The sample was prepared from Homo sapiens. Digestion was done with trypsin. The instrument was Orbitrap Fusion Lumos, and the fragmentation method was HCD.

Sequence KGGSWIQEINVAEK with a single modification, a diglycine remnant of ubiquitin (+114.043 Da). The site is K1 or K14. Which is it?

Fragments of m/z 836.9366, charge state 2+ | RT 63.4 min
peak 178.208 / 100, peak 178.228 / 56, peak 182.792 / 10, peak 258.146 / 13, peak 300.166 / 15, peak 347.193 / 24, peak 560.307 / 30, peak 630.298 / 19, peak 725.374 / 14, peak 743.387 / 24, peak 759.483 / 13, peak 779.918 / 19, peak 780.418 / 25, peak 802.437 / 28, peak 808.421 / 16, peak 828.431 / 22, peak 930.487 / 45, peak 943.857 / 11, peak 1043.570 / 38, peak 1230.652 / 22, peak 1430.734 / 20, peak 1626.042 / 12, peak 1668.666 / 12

The observation of y7 at 802.437, y8 at 930.487 and y9 at 1043.570 is consistent with K1 and inconsistent with K14. Localized to K1: K[GG]GGSWIQEINVAEK.

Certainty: very strong
Annotation:
347.193 → y3
560.307 → y5
802.437 → y7
930.487 → y8
1043.570 → y9
1430.734 → y13
300.166 → b2
630.298 → b5
743.387 → b6
258.146 → y2-H2O
725.374 → b6-H2O
828.431 → precursor-NH3(2+)